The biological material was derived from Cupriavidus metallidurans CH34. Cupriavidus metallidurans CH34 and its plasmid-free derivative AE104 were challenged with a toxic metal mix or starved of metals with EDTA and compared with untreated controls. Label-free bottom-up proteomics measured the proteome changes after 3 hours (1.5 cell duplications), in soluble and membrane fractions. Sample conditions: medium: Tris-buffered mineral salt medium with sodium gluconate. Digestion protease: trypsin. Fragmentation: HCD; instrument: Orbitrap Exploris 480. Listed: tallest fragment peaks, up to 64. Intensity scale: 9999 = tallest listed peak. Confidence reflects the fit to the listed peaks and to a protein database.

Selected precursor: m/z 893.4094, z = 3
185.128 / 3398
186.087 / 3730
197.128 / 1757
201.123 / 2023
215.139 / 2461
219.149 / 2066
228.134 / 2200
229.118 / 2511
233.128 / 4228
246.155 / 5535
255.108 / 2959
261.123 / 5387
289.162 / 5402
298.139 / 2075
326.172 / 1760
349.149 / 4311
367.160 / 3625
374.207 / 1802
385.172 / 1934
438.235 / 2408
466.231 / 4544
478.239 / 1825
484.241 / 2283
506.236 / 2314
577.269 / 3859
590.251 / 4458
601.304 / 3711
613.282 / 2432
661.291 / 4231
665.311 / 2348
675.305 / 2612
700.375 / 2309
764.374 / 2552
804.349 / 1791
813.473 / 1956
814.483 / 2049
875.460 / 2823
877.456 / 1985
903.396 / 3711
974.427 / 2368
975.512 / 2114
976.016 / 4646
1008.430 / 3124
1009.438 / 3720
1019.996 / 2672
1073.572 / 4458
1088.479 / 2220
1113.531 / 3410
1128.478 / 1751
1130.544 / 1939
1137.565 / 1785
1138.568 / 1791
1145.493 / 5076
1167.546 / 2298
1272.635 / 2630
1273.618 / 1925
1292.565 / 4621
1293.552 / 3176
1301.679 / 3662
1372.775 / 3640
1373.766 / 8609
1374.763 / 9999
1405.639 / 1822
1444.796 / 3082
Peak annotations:
- y2 +NR, 289.162
- y5 +GED, 590.251
- y6 +A, 661.291
- y8 +NQ, 903.396
- y9 +A, 974.427
- y10 +N, 1088.479
- y11 +G, 1145.493
- y12 +F, 1292.565
- y13 +I, 1405.639
- b2 +NA, 186.087
- y11-NH3, 1128.478
- b3-H2O, 255.108
Leading candidate: NASVDWSAIDDVIFGNANQAGEDNR
Conf.: 90%
Lower-ranked matches: nothing close
PTMs: none; Precursor mass error: +2.2 ppm; Backbone bonds with an ion: 10 of 24; Source protein: Beta-ketoadipyl-CoA thiolase (Rmet_3669, Q1LH35); Residues: 41-65; Organism: Cupriavidus metallidurans; Stretches of unproven order: N1-A2, S3-V12, N18-Q19, G21-D23, N24-R25